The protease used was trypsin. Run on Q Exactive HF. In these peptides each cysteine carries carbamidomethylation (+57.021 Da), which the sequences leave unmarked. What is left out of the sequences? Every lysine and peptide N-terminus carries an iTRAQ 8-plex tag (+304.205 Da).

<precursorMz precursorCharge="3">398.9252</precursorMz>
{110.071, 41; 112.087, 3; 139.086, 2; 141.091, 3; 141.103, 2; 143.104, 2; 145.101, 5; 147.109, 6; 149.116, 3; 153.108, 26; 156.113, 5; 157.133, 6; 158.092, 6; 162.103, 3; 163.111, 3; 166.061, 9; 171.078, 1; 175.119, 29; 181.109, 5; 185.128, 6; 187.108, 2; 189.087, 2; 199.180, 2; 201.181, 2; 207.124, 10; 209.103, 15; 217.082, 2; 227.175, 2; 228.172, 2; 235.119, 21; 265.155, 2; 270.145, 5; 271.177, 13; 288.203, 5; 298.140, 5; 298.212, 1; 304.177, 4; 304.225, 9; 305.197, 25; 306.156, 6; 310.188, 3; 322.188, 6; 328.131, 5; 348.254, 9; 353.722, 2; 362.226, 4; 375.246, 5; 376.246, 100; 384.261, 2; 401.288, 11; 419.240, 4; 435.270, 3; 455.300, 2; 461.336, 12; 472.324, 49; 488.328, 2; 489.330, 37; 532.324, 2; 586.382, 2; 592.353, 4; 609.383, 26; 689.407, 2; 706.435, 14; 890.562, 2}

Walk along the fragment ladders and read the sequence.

The precursor's neutral mass is 1193.754 Da, given m/z 398.9252 and charge 3+.

y ions read from the C-terminal end; the starting point is water plus a proton (19.018):
y1 175.119: +156.101 = R
y2 288.203: +113.084 = L/I
y3 401.288: +113.085 = L/I
y4 472.324: +71.036 = A
y5 609.383: +137.059 = H
y6 706.435: +97.052 = P
Last y -> MH+ (whole peptide): 488.33 = a gap that could be A + L/I, after taking off the terminal +304.21

Reading the b ions from the N-terminus, with a proton (1.007) as the start:
b1 376.246: +375.239 = A with the terminal +304.21
b2 489.330: +113.084 = L/I
b3 586.382: +97.052 = P

The match is the peptide ALPHAILR. Its calculated mass is 1193.755 Da. Note that the steps do not separate L from I.

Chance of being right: 99%
Ions assigned:
m/z 110.071: imm. H
m/z 112.087: imm. R-NH3
m/z 157.133: internal AI-CO
m/z 158.092: y1-NH3+
m/z 175.119: y1+
m/z 181.109: internal HA-CO
m/z 185.128: internal AI
m/z 199.180: internal IL-CO
m/z 207.124: internal PH-CO
m/z 209.103: internal HA
m/z 227.175: internal IL
m/z 235.119: internal PH
m/z 271.177: y2-NH3+
m/z 288.203: y2+
m/z 298.212: internal AIL
m/z 305.197: y5++
m/z 306.156: internal PHA
m/z 322.188: internal HAI
m/z 348.254: a1+
m/z 353.722: y6++
m/z 362.226: b4++
m/z 376.246: b1+
m/z 384.261: y3-NH3+
m/z 401.288: y3+
m/z 419.240: internal LPHA
m/z 435.270: internal HAIL
m/z 455.300: y4-NH3+
m/z 461.336: a2+
m/z 472.324: y4+
m/z 489.330: b2+
m/z 532.324: internal PHAIL
m/z 586.382: b3+
m/z 592.353: y5-NH3+
m/z 609.383: y5+
m/z 689.407: y6-NH3+
m/z 706.435: y6+